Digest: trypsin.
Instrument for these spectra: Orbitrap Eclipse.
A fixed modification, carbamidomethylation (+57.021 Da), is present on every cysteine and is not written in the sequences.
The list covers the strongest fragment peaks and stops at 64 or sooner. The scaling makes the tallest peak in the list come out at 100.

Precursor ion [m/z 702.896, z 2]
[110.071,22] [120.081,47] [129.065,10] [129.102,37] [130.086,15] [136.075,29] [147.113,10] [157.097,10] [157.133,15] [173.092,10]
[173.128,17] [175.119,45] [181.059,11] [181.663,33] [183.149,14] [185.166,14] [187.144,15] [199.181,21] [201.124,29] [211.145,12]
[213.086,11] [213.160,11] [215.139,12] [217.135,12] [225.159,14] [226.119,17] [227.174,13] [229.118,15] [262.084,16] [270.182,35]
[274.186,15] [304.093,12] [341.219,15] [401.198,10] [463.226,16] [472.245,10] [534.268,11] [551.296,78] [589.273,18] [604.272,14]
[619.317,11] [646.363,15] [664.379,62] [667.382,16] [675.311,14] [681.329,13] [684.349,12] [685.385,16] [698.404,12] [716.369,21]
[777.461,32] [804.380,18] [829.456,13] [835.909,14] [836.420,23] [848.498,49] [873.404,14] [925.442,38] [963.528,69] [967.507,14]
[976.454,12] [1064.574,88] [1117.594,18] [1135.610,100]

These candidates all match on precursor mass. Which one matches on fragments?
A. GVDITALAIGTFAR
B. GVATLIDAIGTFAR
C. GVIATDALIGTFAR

C.

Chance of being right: 99%
Peak assignments: y1 (175.119) | y5 (551.296) | y6 (664.379) | y7 (777.461) | y8 (848.498) | y9 (963.528) | y10 (1064.574) | y11 (1135.610) | b2 (157.097) | b3 (270.182) | b4 (341.219) | y5-NH3 (534.268) | y6-H2O (646.363) | y11-H2O (1117.594) | a2 (129.102) | int. AT (173.092) | int. VI-CO (185.166) | int. LI-CO (199.181) | int. VI (213.160) | int. LI (227.174) | F immonium (120.081)